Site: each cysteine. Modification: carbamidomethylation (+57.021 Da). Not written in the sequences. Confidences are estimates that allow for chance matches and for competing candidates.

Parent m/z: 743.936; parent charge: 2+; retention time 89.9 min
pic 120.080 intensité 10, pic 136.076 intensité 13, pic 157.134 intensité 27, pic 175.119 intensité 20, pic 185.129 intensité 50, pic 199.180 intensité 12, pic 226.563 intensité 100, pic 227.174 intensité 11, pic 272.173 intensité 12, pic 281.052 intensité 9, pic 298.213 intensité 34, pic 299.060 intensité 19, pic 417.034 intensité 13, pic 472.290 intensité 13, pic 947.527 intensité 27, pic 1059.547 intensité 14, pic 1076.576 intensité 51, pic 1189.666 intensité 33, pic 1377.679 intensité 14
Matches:
* ALILENTFLSLPR | 50%
* AIILENTFLSLPR | 50%
Labelled peaks (best match):
- Imm-F, 120.080
- a2, 157.134
- y1, 175.119
- b2, 185.129
- int. LI-CO, 199.180
- int. LI, 227.174
- y2, 272.173
- b3, 298.213
- y4, 472.290
- y8, 947.527
- y9-NH3, 1059.547
- y9, 1076.576
- y10, 1189.666

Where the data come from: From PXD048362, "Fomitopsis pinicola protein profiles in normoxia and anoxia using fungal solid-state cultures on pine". Material from Fomitopsis pinicola was analysed. Peptides were produced with trypsin as the protease. The mass spectrometer was Orbitrap Exploris 480.